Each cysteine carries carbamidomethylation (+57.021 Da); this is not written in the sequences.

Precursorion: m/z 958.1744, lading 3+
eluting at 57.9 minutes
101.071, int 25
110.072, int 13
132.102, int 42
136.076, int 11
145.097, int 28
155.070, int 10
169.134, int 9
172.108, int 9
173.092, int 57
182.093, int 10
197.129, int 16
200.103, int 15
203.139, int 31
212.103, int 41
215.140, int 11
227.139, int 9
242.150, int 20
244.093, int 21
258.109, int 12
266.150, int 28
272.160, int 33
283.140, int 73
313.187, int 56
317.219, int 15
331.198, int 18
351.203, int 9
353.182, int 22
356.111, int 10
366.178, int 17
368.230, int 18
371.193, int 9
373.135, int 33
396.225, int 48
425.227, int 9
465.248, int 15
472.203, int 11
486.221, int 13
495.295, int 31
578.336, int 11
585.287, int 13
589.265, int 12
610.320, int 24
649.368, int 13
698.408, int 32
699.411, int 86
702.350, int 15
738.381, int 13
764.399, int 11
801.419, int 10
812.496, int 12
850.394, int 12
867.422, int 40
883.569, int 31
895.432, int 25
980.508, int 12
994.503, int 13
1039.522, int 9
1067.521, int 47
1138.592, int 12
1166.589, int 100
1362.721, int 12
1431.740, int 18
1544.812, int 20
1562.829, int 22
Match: TAVMDALVEHVPVSIPNALVDQEIQAL
Match probability: 90%
Modified residues: none
Formula: C127H210N32O41S
Calculated monoisotopic mass: 2871.5052 Da
Bond coverage: 12 of 26
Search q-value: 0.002
From protein: Trigger factor (tig, A0AA91DD60)
Position in protein: 286-312
Order not fixed by the main ion series: T1-A2, M4-A6, E9-H10, P12-V13, S14-I15, P16-I24
Peak identities: 1166.589 is b11+, 283.140 is PNA internal, 173.092 is b2+, 313.187 is y3-H2O+, 396.225 is IPNA internal, 1067.521 is b10+, 132.102 is y1+, 373.135 is DQE internal, 272.160 is b3+, 495.295 is PNALV internal, 203.139 is y2+, 145.097 is a2+, 101.071 is Imm-Q, 610.320 is PNALVD internal, 353.182 is QEI-H2O internal, 1562.829 is b15+, 1544.812 is b15-H2O+, 1431.740 is b14-H2O+, 331.198 is y3+, 366.178 is VEH internal, 702.350 is b7+, 465.248 is VEHV internal, 110.072 is Imm-H, 486.221 is DQEI internal, 1362.721 is b13+, 1138.592 is a11+, 589.265 is b6+, 472.203 is VDQE internal, 801.419 is b8+, 371.193 is QEI internal, 1039.522 is a10+

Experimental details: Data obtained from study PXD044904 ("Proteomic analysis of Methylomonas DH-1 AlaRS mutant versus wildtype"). organism=Methylomonas sp. Experimental condition: strain: DH-1; material: cells; medium: nitrate mineral salts medium with 20% methane. Proteolysis: trypsin. For these measurements the instrument was Q Exactive Plus and fragmentation was done by HCD.